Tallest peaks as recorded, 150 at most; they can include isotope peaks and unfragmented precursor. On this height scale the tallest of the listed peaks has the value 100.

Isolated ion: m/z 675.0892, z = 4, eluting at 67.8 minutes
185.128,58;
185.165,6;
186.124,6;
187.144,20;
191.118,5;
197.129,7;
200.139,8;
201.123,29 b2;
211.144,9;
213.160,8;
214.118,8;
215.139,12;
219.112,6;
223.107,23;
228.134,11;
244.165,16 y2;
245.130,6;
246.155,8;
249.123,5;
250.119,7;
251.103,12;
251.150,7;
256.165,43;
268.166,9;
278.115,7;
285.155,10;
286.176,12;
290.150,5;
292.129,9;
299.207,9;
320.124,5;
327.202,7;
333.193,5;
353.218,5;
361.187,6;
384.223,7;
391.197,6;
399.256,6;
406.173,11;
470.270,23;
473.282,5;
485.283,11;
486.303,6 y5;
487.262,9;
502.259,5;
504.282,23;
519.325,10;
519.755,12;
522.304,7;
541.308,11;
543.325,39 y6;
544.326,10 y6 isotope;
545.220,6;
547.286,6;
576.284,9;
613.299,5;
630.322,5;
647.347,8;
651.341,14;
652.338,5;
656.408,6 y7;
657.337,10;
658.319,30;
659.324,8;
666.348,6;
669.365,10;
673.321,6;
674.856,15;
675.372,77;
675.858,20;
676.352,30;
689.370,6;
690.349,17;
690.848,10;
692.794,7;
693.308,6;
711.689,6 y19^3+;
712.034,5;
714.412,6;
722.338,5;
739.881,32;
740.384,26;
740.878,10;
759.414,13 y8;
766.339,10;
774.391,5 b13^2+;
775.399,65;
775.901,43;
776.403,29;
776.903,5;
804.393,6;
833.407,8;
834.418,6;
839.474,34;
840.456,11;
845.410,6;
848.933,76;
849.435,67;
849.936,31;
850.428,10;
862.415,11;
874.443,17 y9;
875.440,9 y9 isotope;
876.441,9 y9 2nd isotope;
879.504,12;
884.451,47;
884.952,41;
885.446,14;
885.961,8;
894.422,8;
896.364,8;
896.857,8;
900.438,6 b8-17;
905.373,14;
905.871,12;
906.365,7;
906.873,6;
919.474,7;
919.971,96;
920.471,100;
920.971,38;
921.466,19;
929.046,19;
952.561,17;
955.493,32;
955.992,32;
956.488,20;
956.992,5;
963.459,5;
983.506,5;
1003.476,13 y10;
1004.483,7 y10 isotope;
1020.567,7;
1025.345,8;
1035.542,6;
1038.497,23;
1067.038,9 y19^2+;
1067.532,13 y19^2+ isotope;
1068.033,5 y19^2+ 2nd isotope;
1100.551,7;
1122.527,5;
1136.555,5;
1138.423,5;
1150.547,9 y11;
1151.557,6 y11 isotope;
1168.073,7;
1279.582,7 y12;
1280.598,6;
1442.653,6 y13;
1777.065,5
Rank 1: ISYSNPVRQPLYEFEDCLGGGKPK (0.90)
Calculated mass: 2696.3268 Da
Intensity explained: 11%
Bond coverage: 12 of 23
Protein: Ubiquitin-like modifier-activating enzyme ATG7 (ATG7, O95352)
Protein positions: 390-413
Observed mass: 2696.328 Da
Order taken from the database: I1-S2, Y3-N5, P6-L11, G20-K22, P23-K24
Likely co-fragmented peptide: LAAAFAVSRLEQDEYALR (3+, m/z 675.02): b2 185.128, b3 256.165, b4 327.202, y4 522.304, y5 651.341, y7 894.422, y9 1136.555

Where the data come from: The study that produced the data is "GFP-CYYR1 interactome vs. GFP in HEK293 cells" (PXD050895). Sampled organism(s): Homo sapiens. Sample conditions: strain: HEK293; material: cell lysate; extract: GFP-Trap affinity pull-down. Digestion was done with trypsin. Instrument: Q Exactive HF-X, HCD.